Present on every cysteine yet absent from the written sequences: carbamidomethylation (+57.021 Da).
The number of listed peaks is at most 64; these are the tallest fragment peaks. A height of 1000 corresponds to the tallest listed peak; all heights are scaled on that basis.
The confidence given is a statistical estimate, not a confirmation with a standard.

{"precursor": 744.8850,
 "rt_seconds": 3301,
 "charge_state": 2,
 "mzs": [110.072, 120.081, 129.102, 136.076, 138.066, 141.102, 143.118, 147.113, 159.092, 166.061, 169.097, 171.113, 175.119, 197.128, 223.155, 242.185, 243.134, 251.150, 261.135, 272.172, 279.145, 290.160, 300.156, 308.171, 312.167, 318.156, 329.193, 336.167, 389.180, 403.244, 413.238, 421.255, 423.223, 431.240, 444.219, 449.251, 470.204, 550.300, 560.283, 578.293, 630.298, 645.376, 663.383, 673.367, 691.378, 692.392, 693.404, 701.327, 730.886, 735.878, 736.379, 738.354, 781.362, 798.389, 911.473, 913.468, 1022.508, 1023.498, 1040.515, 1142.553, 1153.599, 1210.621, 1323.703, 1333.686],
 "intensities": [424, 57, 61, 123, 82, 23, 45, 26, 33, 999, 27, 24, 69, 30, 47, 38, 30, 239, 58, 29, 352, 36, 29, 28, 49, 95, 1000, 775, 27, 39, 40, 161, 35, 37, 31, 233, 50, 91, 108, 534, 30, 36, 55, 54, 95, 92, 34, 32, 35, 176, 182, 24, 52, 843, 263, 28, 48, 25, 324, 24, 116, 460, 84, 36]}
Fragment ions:
y3 329.193
b1 166.061
y7 798.389
b3 336.167
b5 578.293
y11 1210.621
H immonium 110.072
b2 279.145
y9 1040.515
y8 911.473
a2 251.150
b4 449.251
precursor-H2O 2+ 13C 736.379
precursor-H2O 2+ 735.878
a4 421.255
y10 1153.599
b5-H2O 560.283
b3-H2O 318.156
b6 691.378
a5 550.300
y12 1323.703
a1 138.066
y1 175.119
b2-H2O 261.135
a6 663.383
b6-H2O 673.367
y7-NH3 781.362
int PAWD 470.204
y3-NH3 312.167
y9-H2O 1022.508
int LG-CO 143.118
int LGLE 413.238
b4-H2O 431.240
W immonium 159.092
y4 444.219
int LE 243.134
y5 630.298
y2 272.172
int GLE 300.156
a3 308.171
int PA 169.097
y9-NH3 1023.498
b10-H2O 1142.553
int LG 171.113
int PA-CO 141.102
Putative peptide: [+27.9949]-HLGLEIPAWDGPR, probability 0.90
PTMs: formylation on the N-terminus
Molecular formula: C68H101N19O19
Theoretical neutral mass: 1487.7521 Da
Error: +2.2 ppm
Intensity explained: 91%
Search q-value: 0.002
From protein: NAD-dependent protein deacylase sirtuin-6 (SIRT6, Q8N6T7)
Location: 268-280
Residues the ladder does not order: P7-A8

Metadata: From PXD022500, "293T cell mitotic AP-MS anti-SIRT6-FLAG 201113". Sample source (organism): Homo sapiens. Proteolysis was carried out with trypsin. The mass spectrometer used was Q Exactive HF, with HCD as the fragmentation method.